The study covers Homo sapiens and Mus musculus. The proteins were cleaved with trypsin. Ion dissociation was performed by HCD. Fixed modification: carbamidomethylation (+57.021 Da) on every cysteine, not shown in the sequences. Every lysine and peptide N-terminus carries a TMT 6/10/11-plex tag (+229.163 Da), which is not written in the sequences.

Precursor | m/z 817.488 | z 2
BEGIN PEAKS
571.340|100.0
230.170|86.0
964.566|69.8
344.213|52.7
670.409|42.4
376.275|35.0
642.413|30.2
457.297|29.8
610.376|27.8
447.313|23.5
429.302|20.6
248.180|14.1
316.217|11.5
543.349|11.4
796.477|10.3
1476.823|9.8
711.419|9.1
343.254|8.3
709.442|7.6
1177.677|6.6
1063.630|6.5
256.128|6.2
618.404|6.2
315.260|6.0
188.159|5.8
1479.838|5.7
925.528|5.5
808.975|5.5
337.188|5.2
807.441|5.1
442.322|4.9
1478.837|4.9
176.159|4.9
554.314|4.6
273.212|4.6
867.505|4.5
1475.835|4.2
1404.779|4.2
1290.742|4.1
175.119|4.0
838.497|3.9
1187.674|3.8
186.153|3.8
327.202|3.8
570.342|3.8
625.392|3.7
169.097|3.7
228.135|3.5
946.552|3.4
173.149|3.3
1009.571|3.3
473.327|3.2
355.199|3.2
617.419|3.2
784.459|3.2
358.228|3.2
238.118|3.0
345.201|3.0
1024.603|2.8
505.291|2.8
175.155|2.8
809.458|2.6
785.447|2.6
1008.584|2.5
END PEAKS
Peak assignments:
- y1 +K, 376.28
- y2 +A, 447.31
- y3 +Y, 610.38
- y4 +V, 709.44
- y5 +S, 796.48
- y7 +PA, 964.57
- y8 +V, 1063.63
- y9 +N, 1177.68
- b1 +N, 344.21
- b2 +I, 457.30
- b3 +N, 571.34
- b4 +V, 670.41
- b6 +PA, 838.50
- b7 +S, 925.53
- b8 +V, 1024.60
- y7-H2O, 946.55
- b3-NH3, 554.31
- a1, 316.22
- a2, 429.30
- a3, 543.35
- a4, 642.41
- prec-NH3(2+), 808.98
- int. PA, 169.10
- int. IN, 228.14
- int. PAS-H2O, 238.12
- int. PAS, 256.13
- int. INV, 327.20
- int. VPAS, 355.20
- whole tag, 230.17
Shortlist:
  NINVPASVYAK: secure, 99%
Modified residues: only the fixed ones
Cleavages seen: 9 of 10
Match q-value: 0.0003
Measured neutral mass: 1632.961 Da
Residues whose order the peaks leave open: P5-A6